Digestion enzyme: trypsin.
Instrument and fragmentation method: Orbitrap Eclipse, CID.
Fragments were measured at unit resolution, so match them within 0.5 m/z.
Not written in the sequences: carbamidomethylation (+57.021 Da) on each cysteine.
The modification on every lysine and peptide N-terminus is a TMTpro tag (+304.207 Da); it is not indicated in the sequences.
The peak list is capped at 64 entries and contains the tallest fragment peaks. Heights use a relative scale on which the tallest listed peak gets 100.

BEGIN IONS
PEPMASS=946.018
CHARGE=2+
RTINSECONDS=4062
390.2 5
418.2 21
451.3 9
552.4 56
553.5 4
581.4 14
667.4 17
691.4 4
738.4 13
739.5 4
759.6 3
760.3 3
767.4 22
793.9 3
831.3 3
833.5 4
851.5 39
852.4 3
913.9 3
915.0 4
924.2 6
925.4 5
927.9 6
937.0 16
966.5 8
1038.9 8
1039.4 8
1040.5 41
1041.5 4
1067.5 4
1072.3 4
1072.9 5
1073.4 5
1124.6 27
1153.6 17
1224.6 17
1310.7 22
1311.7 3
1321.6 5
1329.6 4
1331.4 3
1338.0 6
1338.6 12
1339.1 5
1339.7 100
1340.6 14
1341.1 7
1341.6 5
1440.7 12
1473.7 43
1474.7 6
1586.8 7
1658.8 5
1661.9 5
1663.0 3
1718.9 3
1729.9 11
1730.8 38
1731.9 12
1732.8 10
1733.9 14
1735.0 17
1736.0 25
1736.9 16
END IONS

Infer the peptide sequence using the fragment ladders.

The 2+ precursor ion, m/z 946.018, has neutral mass 1890.021 Da.

We read the y series from the C-terminus, starting from water plus a proton (19.018):
y1 451.3: +432.3 = K(+304.21)
y2 552.4: +101.1 = T
y3 667.4: +115.0 = D
y4 738.4: +71.0 = A
y5 851.5: +113.1 = L/I
y6 966.5: +115.0 = D
y7 1067.5: +101.0 = T
y8 1124.6: +57.1 = G
y ion 1310.7: +186.1 = maybe W, or A + D, or E + G, or S + V; order not shown
y ion 1473.7: +163.0 = Y
MH+ - last y ion: 417.3 = L/I with the terminal +304.21

Beginning at a proton (1.007), read the b ions from the N-terminus:
b1 418.2: +417.2 = L/I with the terminal +304.21
b2 581.4: +163.2 = Y
b ion 767.4: +186.0 = maybe W, or A + D, or E + G, or S + V; order not shown
b ion 1040.5: +273.1 = maybe C(+57.02) + L/I, or S + W; order not shown
b ion 1153.6: +113.1 = L/I
b ion 1224.6: +71.0 = A
b ion 1339.7: +115.1 = D
b ion 1440.7: +101.0 = T
The whole peptide (MH+ - H2O) lies 432.3 above the last b ion, matching K(+304.21)

Result: LY[186.0 Da]GTDLADTK, incomplete where a mass is shown. L = Leu or Ile.

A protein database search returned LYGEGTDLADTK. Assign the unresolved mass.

186.0 = GE (calculated 186.064)
Peptide mass: 1890.023 Da (calculated).

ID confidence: almost certain
Identified fragments: 390.2 = a1+, 418.2 = b1+, 451.3 = y1+, 552.4 = y2+, 581.4 = b2+, 667.4 = y3+, 738.4 = y4+, 767.4 = b4+, 833.5 = y5-H2O+, 851.5 = y5+, 852.4 = y5+ iso1, 937.0 = p-H2O++, 966.5 = y6+, 1040.5 = b7+, 1041.5 = b7+ iso1, 1067.5 = y7+, 1124.6 = y8+, 1153.6 = b8+, 1224.6 = b9+, 1310.7 = y10+, 1321.6 = b10-H2O+, 1339.7 = b10+, 1340.6 = b10+ iso1, 1440.7 = b11+, 1473.7 = y11+, 1474.7 = y11+ iso1